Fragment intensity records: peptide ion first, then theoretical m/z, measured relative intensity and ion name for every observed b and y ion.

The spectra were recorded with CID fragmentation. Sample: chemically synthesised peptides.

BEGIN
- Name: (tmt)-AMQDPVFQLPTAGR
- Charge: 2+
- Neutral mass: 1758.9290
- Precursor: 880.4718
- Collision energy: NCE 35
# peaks
(301.2073,5) "b(1)"
(404.2252,2) "y(4)"
(432.2478,6) "b(2)"
(445.2481,2) "y(8)^2+"
(501.2780,7) "y(5)"
(560.3064,8) "b(3)"
(614.3621,5) "y(6)"
(664.8515,2) "y(12)^2+"
(675.3333,95) "b(4)"
(730.3718,1) "y(13)^2+"
(742.4206,5) "y(7)"
(772.3861,3) "b(5)"
(871.4545,19) "b(6)"
(889.4890,4) "y(8)"
(988.5574,4) "y(9)"
(1018.5229,4) "b(7)"
(1085.6102,100) "y(10)"
(1146.5815,8) "b(8)"
(1200.6372,6) "y(11)"
(1259.6655,10) "b(9)"
(1328.6957,4) "y(12)"
(1459.7362,6) "y(13)"
(1585.8246,2) "b(13)"
END

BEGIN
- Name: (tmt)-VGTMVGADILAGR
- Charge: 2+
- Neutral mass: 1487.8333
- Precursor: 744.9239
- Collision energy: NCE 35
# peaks
(303.1775,2) "y(3)"
(329.2386,13) "b(1)"
(358.2085,2) "y(7)^2+"
(386.2601,8) "b(2)"
(416.2616,5) "y(4)"
(487.3078,13) "b(3)"
(529.3456,89) "y(5)"
(618.3483,20) "b(4)"
(644.3726,7) "y(6)"
(715.4097,7) "y(7)"
(717.4167,29) "b(5)"
(772.4312,21) "y(8)"
(774.4381,8) "b(6)"
(845.4752,7) "b(7)"
(871.4996,16) "y(9)"
(960.5022,100) "b(8)"
(1002.5401,11) "y(10)"
(1073.5863,12) "b(9)"
(1103.5878,12) "y(11)"
(1160.6093,38) "y(12)"
(1186.6703,9) "b(10)"
(1257.7074,6) "b(11)"
(1314.7289,9) "b(12)"
END

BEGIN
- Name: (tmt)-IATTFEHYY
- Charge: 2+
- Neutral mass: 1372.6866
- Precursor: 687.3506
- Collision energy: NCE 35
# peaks
(343.2543,1) "b(1)"
(345.1445,4) "y(2)"
(414.2914,2) "b(2)"
(482.2034,5) "y(3)"
(515.2820,4) "b(7)^2+"
(515.3391,100) "b(3)"
(596.8137,54) "b(8)^2+"
(611.2460,1) "y(4)"
(616.3867,4) "b(4)"
(763.4551,6) "b(5)"
(892.4977,44) "b(6)"
(1029.5566,9) "b(7)"
(1031.4469,2) "y(8)"
END

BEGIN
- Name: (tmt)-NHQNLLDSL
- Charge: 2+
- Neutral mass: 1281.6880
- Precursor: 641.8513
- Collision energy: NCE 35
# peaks
(219.1339,1) "y(2)"
(344.2131,1) "b(1)"
(362.1904,22) "b(4)^2+"
(418.7325,54) "b(5)^2+"
(447.2449,2) "y(4)"
(475.2745,29) "b(6)^2+"
(481.2720,7) "b(2)"
(532.7880,100) "b(7)^2+"
(560.3290,2) "y(5)"
(576.3040,34) "b(8)^2+"
(609.3306,10) "b(3)"
(674.3719,1) "y(6)"
(723.3735,6) "b(4)"
(802.4305,2) "y(7)"
(836.4576,13) "b(5)"
(949.5417,6) "b(6)"
(1064.5686,1) "b(7)"
END

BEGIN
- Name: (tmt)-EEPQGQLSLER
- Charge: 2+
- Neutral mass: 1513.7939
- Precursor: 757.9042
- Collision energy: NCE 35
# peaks
(304.1616,1) "y(2)"
(359.2128,25) "b(1)"
(417.2456,1) "y(3)"
(488.2554,57) "b(2)"
(504.2776,6) "y(4)"
(514.2802,2) "y(9)^2+"
(585.3082,2) "b(3)"
(617.3617,6) "y(5)"
(713.3668,17) "b(4)"
(745.4203,2) "y(6)"
(770.3882,4) "b(5)"
(802.4418,10) "y(7)"
(898.4468,20) "b(6)"
(930.5003,2) "y(8)"
(1011.5308,13) "b(7)"
(1027.5531,100) "y(9)"
(1098.5629,8) "b(8)"
(1156.5957,19) "y(10)"
(1211.6470,5) "b(9)"
(1340.6896,20) "b(10)"
END

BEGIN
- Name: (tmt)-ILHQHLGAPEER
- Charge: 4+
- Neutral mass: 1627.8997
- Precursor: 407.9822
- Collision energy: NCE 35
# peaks
(175.1190,5) "y(1)"
(265.6321,100) "y(4)^2+"
(286.8431,1) "b(5)^3+"
(297.2023,3) "b(3)^2+"
(301.1506,6) "y(5)^2+"
(304.1616,9) "y(2)"
(324.5378,7) "b(6)^3+"
(343.5450,50) "b(7)^3+"
(361.2315,2) "b(4)^2+"
(367.2240,74) "b(8)^3+"
(386.2034,6) "y(7)^2+"
(391.8635,3) "y(10)^3+"
(399.5749,4) "b(9)^3+"
(429.7610,33) "b(5)^2+"
(433.2041,18) "y(3)"
(442.5891,9) "b(10)^3+"
(456.3383,3) "b(2)"
(486.3030,11) "b(6)^2+"
(514.8138,27) "b(7)^2+"
(518.7621,3) "y(9)^2+"
(530.2569,39) "y(4)"
(550.3323,85) "b(8)^2+"
(593.3973,1) "b(3)"
(601.2940,3) "y(5)"
(658.3155,6) "y(6)"
(663.3800,3) "b(10)^2+"
(721.4558,1) "b(4)"
END

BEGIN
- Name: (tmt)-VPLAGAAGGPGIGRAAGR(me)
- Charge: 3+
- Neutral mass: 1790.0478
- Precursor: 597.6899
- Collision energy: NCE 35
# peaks
(301.1801,7) "y(6)^2+"
(329.2386,11) "b(1)"
(426.2914,2) "b(2)"
(434.7592,1) "y(9)^2+"
(491.7807,1) "y(11)^2+"
(527.2993,1) "y(12)^2+"
(539.3754,1) "b(3)"
(591.3286,3) "y(14)^2+"
(626.8471,3) "y(15)^2+"
(667.4340,2) "b(5)"
(683.3891,1) "y(16)^2+"
(731.9155,100) "y(17)^2+"
(738.4711,2) "b(6)"
(801.9675,3) "b(17)^2+"
(809.5082,2) "b(7)"
(866.5297,1) "b(8)"
(923.5512,2) "b(9)"
END

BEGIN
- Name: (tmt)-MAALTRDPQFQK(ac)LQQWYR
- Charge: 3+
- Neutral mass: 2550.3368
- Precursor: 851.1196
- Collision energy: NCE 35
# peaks
(326.6637,1) "y(4)^2+"
(338.1823,3) "y(2)"
(361.2107,7) "b(1)"
(390.6930,1) "y(5)^2+"
(432.2478,9) "b(2)"
(437.2625,8) "b(6)^2+"
(447.2350,2) "y(6)^2+"
(494.7760,59) "b(7)^2+"
(503.2849,10) "b(3)"
(524.2616,5) "y(3)"
(532.2878,3) "y(7)^2+"
(543.3024,3) "b(8)^2+"
(596.3171,2) "y(8)^2+"
(607.3317,7) "b(9)^2+"
(616.3690,14) "b(4)"
(652.3202,7) "y(4)"
(669.8513,4) "y(9)^2+"
(680.8658,6) "b(10)^2+"
(717.4167,10) "b(5)"
(733.8806,5) "y(10)^2+"
(744.8951,10) "b(11)^2+"
(780.3787,12) "y(5)"
(782.4070,5) "y(11)^2+"
(829.9479,100) "b(12)^2+"
(839.9205,12) "y(12)^2+"
(873.5178,3) "b(6)"
(886.4899,21) "b(13)^2+"
(893.4628,15) "y(6)"
(917.9710,8) "y(13)^2+"
(950.5192,12) "b(14)^2+"
(968.4948,8) "y(14)^2+"
(988.5447,15) "b(7)"
(1014.5485,22) "b(15)^2+"
(1025.0369,9) "y(15)^2+"
(1060.5554,17) "y(16)^2+"
(1063.5684,10) "y(7)"
(1085.5975,7) "b(8)"
(1096.0740,35) "y(17)^2+"
(1107.5881,8) "b(16)^2+"
(1189.1199,22) "b(17)^2+"
(1191.6270,8) "y(8)"
(1213.6560,5) "b(9)"
(1338.6953,8) "y(9)"
(1360.7245,2) "b(10)"
(1488.7831,3) "b(11)"
(1563.8066,33) "y(11)"
END

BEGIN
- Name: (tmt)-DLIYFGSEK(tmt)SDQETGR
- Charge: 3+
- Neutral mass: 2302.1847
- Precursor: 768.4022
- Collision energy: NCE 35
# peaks
(333.1881,23) "y(3)"
(345.1971,30) "b(1)"
(458.2812,27) "b(2)"
(571.3653,39) "b(3)"
(575.3067,25) "y(8)^2+"
(590.2892,100) "y(5)"
(639.8280,5) "y(9)^2+"
(683.3440,9) "y(10)^2+"
(705.3162,7) "y(6)"
(711.8547,18) "y(11)^2+"
(734.4286,25) "b(4)"
(756.4291,11) "b(9)^2+"
(785.3890,16) "y(12)^2+"
(792.3483,9) "y(7)"
(799.9451,11) "b(10)^2+"
(857.4586,98) "b(11)^2+"
(866.9206,43) "y(13)^2+"
(881.4970,14) "b(5)"
(921.4879,16) "b(12)^2+"
(923.4626,30) "y(14)^2+"
(938.5185,5) "b(6)"
(980.0047,50) "y(15)^2+"
(986.0092,59) "b(13)^2+"
(1025.5505,2) "b(7)"
(1036.5331,7) "b(14)^2+"
(1065.0438,30) "b(15)^2+"
(1154.5931,7) "b(8)"
END

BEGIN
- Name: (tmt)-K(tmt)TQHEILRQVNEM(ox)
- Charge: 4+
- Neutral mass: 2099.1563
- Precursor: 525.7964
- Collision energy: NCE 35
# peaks
(166.0532,3) "y(1)"
(295.0958,2) "y(2)"
(361.5501,15) "b(5)^3+"
(399.2448,11) "b(6)^3+"
(409.1388,5) "y(3)"
(436.9395,3) "b(7)^3+"
(453.2291,6) "y(7)^2+"
(477.3003,7) "b(4)^2+"
(488.9732,10) "b(8)^3+"
(505.2524,60) "y(12)^3+"
(508.2072,2) "y(4)"
(509.7711,72) "y(8)^2+"
(531.6594,3) "b(9)^3+"
(541.8216,5) "b(5)^2+"
(564.6822,36) "b(10)^3+"
(598.3636,2) "b(6)^2+"
(602.6965,65) "b(11)^3+"
(636.2657,4) "y(5)"
(645.7107,100) "b(12)^3+"
(792.3669,1) "y(6)"
(905.4509,2) "y(7)"
END

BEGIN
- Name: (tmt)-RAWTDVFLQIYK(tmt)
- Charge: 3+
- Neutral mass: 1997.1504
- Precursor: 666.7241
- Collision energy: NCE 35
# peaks
(229.1579,3) "b(2)^2+"
(326.7152,7) "y(3)^2+"
(376.2757,33) "y(1)"
(386.2713,3) "b(1)"
(430.2348,58) "b(5)^2+"
(447.2865,2) "y(5)^2+"
(457.3084,28) "b(2)"
(479.7690,7) "b(6)^2+"
(539.3391,83) "y(2)"
(553.3032,47) "b(7)^2+"
(570.3549,2) "y(7)^2+"
(609.8453,84) "b(8)^2+"
(627.8684,41) "y(8)^2+"
(643.3878,16) "b(3)"
(652.4232,100) "y(3)"
(673.8746,59) "b(9)^2+"
(678.3923,3) "y(9)^2+"
(730.4166,85) "b(10)^2+"
(771.4319,3) "y(10)^2+"
(780.4817,28) "y(4)"
(806.9504,3) "y(11)^2+"
(811.9482,69) "b(11)^2+"
(859.4623,16) "b(5)"
(893.5658,9) "y(5)"
(958.5308,41) "b(6)"
(1040.6342,1) "y(6)"
(1105.5992,15) "b(7)"
(1139.7026,12) "y(7)"
(1218.6832,5) "b(8)"
(1346.7418,2) "b(9)"
(1355.7772,5) "y(9)"
(1459.8259,1) "b(10)"
END

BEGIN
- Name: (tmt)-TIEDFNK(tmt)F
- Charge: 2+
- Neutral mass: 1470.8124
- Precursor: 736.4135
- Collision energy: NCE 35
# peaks
(331.2179,14) "b(1)"
(444.3019,13) "b(2)"
(523.3442,12) "y(2)"
(571.3082,46) "y(7)^2+"
(573.3445,23) "b(3)"
(637.3871,14) "y(3)"
(653.8740,81) "b(7)^2+"
(688.3715,100) "b(4)"
(784.4555,95) "y(4)"
(835.4399,8) "b(5)"
(899.4824,27) "y(5)"
(949.4828,10) "b(6)"
(1028.5250,25) "y(6)"
(1141.6091,22) "y(7)"
END

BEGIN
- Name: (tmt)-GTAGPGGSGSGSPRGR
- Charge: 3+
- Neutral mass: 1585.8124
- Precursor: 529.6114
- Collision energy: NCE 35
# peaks
(175.1190,4) "y(1)"
(232.1404,6) "y(2)"
(243.1508,5) "y(4)^2+"
(287.1917,6) "b(1)"
(315.1775,3) "y(6)^2+"
(358.6935,4) "y(7)^2+"
(387.2043,7) "y(8)^2+"
(388.2415,9) "y(3)"
(430.7203,5) "y(9)^2+"
(459.2765,20) "b(3)"
(485.2943,21) "y(4)"
(487.7418,4) "y(11)^2+"
(516.2979,54) "b(4)"
(536.2681,2) "y(12)^2+"
(564.7789,11) "y(13)^2+"
(572.3263,3) "y(5)"
(600.2963,13) "y(14)^2+"
(613.3507,6) "b(5)"
(629.3478,6) "y(6)"
(650.8213,8) "y(15)^2+"
(670.3721,17) "b(6)"
(678.3469,15) "b(14)^2+"
(706.8576,21) "b(15)^2+"
(716.3798,100) "y(7)"
(727.3936,15) "b(7)"
(773.4012,3) "y(8)"
(814.4257,8) "b(8)"
(860.4333,2) "y(9)"
(871.4471,4) "b(9)"
(958.4791,3) "b(10)"
(974.4763,1) "y(11)"
(1015.5006,1) "b(11)"
(1102.5326,2) "b(12)"
END